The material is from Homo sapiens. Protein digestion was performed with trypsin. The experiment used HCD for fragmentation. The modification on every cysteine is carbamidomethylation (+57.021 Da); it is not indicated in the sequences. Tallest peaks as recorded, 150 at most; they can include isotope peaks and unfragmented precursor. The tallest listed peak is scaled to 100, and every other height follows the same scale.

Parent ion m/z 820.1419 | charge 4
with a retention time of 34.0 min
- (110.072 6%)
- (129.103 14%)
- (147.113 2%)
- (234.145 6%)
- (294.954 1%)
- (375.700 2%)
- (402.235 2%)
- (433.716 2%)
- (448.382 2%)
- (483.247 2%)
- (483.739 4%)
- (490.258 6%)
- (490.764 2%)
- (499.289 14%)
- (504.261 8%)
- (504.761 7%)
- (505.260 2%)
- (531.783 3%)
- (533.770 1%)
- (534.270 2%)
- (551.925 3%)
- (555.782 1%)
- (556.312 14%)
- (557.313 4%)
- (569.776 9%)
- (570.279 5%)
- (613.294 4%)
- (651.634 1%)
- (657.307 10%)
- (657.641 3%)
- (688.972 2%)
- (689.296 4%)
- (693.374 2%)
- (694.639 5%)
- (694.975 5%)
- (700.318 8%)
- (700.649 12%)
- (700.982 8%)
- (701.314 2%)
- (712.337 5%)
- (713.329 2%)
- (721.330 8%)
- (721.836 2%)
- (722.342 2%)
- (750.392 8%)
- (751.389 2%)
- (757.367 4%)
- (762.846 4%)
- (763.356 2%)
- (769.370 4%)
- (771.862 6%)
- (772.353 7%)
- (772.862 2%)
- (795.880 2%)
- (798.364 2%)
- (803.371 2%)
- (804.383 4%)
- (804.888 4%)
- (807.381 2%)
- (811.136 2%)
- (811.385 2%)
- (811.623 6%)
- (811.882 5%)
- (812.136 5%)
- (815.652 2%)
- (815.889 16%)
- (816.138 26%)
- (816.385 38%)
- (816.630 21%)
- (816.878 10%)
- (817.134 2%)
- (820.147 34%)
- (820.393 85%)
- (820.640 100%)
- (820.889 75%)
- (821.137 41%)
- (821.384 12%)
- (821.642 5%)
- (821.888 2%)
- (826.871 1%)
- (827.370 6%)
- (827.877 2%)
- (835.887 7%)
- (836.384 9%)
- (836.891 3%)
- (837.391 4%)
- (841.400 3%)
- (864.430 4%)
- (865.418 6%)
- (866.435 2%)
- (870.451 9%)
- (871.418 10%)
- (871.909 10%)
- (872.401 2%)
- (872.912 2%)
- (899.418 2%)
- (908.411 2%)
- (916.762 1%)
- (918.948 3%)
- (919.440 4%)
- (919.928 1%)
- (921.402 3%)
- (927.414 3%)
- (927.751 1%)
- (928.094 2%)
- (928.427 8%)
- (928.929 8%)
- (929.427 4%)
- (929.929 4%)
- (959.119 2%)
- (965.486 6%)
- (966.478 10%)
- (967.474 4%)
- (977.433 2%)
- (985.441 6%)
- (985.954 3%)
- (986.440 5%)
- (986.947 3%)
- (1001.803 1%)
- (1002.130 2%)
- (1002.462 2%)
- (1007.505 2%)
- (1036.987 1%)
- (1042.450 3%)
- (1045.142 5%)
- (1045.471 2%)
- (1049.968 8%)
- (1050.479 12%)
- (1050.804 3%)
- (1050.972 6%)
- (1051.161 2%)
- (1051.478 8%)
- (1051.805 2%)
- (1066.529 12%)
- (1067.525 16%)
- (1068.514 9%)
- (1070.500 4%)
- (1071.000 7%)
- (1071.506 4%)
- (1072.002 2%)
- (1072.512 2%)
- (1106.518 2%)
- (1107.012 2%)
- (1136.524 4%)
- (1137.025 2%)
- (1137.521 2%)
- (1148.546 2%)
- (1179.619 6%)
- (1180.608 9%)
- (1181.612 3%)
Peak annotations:
- imm. H, 110.072
- y1-H2O, 129.103
- y1, 147.113
- y2, 234.145
- y8^2, 375.700
- y4, 402.235
- y10^2, 483.247
- y5, 499.289
- b8^2, 504.261
- b8^2 iso1, 504.761
- b8^2 iso2, 505.260
- y11^2, 533.770
- y6, 556.312
- y6 iso1, 557.313
- b9^2, 569.776
- b9^2 iso1, 570.279
- b10^2, 613.294
- b17^3, 657.307
- b17^3 iso1, 657.641
- y7, 693.374
- b18^3, 700.318
- b18^3 iso1, 700.649
- b18^3 iso2, 700.982
- b18^3 iso3, 701.314
- b12-H2O^2, 712.337
- b12^2, 721.330
- b12^2 iso1, 721.836
- b12^2 iso2, 722.342
- y8, 750.392
- y8 iso1, 751.389
- b6, 757.367
- b13-H2O^2, 762.846
- b13^2, 771.862
- y16-NH3^2, 795.880
- y23^3, 803.371
- parent-NH3^4, 815.889
- parent-NH3^4 iso1, 816.138
- parent-NH3^4 iso2, 816.385
- parent-NH3^4 iso3, 816.630
- parent^4, 820.147
- parent^4 iso1, 820.393
- parent^4 iso2, 820.640
- parent^4 iso3, 820.889
- b14-H2O^2, 826.871
- b14-NH3^2, 827.370
- b14-NH3^2 iso1, 827.877
- b14^2, 835.887
- b14^2 iso1, 836.384
- b14^2 iso2, 836.891
- b14^2 iso3, 837.391
- y9, 864.430
- b7, 870.451
- b15^2, 871.418
- y18^2, 918.948
- b16-NH3^2, 919.928
- b16^2, 928.427
- b16^2 iso1, 928.929
- b16^2 iso2, 929.427
- b16^2 iso3, 929.929
- y10, 965.486
- b17^2, 985.441
- b8, 1007.505
- b18^2, 1049.968
- y29^3, 1050.479
- y29^3 iso1, 1050.804
- y11, 1066.529
- y11 iso1, 1067.525
- y21^2, 1070.500
- y21^2 iso1, 1071.000
- y21^2 iso2, 1071.506
- y21^2 iso3, 1072.002
- b19^2, 1106.518
- b19^2 iso1, 1107.012
- y12, 1179.619
Call: KFEQSHLHMSSETQANNELTTNGHGPPASK - secure, 99%
Modifications: none; Elemental formula: C137H213N43O49S; Theoretical neutral mass: 3276.5218 Da; Bonds covered: 23 of 29; From protein: DNA polymerase delta subunit 3 (POLD3, Q15054); Measured neutral mass: 3276.538 Da; Stretches of unproven order: F2-H6, S11-E12, P27-A28